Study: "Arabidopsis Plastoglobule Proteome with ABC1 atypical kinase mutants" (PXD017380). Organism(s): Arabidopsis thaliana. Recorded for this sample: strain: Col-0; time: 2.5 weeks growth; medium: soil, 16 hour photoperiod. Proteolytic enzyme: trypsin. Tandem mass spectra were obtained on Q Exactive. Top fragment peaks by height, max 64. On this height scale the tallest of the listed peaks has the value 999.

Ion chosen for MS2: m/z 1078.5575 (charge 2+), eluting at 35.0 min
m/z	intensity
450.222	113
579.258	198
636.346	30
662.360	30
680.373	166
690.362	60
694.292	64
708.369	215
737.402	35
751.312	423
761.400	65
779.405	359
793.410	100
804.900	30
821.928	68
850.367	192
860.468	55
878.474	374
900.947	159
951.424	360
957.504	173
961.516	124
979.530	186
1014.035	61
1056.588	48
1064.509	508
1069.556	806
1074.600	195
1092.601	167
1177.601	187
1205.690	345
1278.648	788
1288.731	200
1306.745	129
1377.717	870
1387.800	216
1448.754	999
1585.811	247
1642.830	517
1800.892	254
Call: ELLSAGHAVTILTVGDESSEK
Probability correct: 99%
Monoisotopic mass: 2155.1008 Da
Share of listed intensity explained: 98%
Bond coverage: 16 of 20
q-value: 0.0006
Order taken from the database: S4-A5, S18-K21
Matched peaks: {"y4": 450.222, "y5 +E": 579.258, "y6 +D": 694.292, "y7 +G": 751.312, "y8 +V": 850.367, "y9 +T": 951.424, "y10 +L": 1064.509, "y11 +I": 1177.601, "y12 +T": 1278.648, "y13 +V": 1377.717, "y14 +A": 1448.754, "y15 +H": 1585.811, "y15^2": 793.410, "y16 +G": 1642.830, "y16^2": 821.928, "y18 +SA": 1800.892, "y18^2": 900.947, "y19^2 +L": 957.504, "y20^2 +L": 1014.035, "b7": 708.369, "b8 +A": 779.405, "b9 +V": 878.474, "b10 +T": 979.530, "b11 +I": 1092.601, "b12 +L": 1205.690, "b13 +T": 1306.745, "b7-H2O": 690.362, "b8-H2O": 761.400, "b9-H2O": 860.468, "b10-H2O": 961.516, "b11-H2O": 1074.600, "b13-H2O": 1288.731, "b14-H2O": 1387.800, "a7": 680.373, "precursor-H2O^2": 1069.556}